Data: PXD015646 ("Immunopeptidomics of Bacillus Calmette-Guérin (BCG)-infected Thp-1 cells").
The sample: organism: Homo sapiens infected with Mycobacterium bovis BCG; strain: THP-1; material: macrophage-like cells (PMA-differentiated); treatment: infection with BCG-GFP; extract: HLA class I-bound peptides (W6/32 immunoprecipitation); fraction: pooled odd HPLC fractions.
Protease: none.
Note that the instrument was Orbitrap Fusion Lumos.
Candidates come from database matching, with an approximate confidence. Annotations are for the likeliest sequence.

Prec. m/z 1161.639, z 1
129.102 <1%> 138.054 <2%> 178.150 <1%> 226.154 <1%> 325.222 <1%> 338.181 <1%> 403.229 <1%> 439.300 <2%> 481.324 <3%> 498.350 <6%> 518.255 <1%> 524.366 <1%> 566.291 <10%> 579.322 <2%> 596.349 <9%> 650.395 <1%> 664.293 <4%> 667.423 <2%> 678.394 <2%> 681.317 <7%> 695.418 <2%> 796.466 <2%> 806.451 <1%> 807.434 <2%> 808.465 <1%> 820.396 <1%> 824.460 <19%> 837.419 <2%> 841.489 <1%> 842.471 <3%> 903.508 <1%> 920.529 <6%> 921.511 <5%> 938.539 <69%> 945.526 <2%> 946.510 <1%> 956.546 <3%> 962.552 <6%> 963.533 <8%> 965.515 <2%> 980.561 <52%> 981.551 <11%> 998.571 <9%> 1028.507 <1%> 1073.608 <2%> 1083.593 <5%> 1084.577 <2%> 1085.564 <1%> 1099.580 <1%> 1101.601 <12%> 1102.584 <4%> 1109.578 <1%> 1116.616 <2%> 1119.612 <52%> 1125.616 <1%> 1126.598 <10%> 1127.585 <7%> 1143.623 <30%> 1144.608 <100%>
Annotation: 226.15 (int. PK), 325.22 (b3), 338.18 (y2), 481.32 (b4), 566.29 (y4), 579.32 (b5-17), 596.35 (b5), 664.29 (y5-17), 667.42 (a6), 678.39 (b6-17), 681.32 (y5), 695.42 (b6), 796.47 (a7), 806.45 (b7-18), 807.43 (b7-17), 820.40 (y6-17), 824.46 (b7), 837.42 (y6), 962.55 (b8-18), 963.53 (b8-17), 965.52 (y7), 980.56 (b8), 1143.62 (prec-18), 1144.61 (prec-17)
Best hit: VPKRDVERY
Chance of being right: 0.99
Other contenders: none found
PTMs: none; Calculated monoisotopic mass: 1160.6302 Da; Share of listed intensity explained: 54%; Backbone bonds with an ion: 7 of 8; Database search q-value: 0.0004; Protein match: DNA-directed RNA polymerase III subunit RPC7-like (POLR3GL, Q9BT43); Residues: 82-90; Order not shown by the fragments: V1-P2